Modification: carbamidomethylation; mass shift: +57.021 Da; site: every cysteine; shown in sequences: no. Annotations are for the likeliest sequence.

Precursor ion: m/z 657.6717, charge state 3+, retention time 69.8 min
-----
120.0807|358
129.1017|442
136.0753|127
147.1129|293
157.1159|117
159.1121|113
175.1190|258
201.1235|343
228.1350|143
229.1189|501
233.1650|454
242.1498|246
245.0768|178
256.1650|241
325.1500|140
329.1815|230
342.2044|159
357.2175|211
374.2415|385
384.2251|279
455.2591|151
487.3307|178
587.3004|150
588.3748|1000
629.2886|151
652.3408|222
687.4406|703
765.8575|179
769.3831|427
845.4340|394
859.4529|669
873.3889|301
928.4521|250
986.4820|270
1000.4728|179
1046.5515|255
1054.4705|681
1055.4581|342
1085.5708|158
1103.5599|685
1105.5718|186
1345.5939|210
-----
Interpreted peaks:
mz,ion
129.1017,y(1)-H2O
147.1129,y(1)
256.1650,b(3)
329.1815,int. TIN
357.2175,y(3)-NH3
374.2415,y(3)
384.2251,b(4)
455.2591,b(5)
487.3307,y(4)
588.3748,y(5)
687.4406,y(6)
769.3831,b(8)
1046.5515,y(9)
1103.5599,y(10)
Top hit: AALQAGQEVGDDEVTINIK
Posterior probability: 99%
Next best: nothing close
Calculated mass: 1969.9956 Da | Precursor mass error: -1.2 ppm | Bond coverage: 11 of 18 | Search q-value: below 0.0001 | Organism: Toxoplasma gondii | Neutral mass: 1969.993 Da | Residues the ladder does not order: A1-L3, G6-E8, D11-E13, N17-I18

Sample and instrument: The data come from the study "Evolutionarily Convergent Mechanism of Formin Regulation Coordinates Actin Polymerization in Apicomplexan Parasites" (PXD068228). Material from Toxoplasma gondii ME49 was analysed. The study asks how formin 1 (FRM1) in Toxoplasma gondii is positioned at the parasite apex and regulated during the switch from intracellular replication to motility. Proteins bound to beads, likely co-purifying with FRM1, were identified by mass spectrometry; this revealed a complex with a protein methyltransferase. Digested with trypsin. Note that the instrument was Orbitrap Eclipse.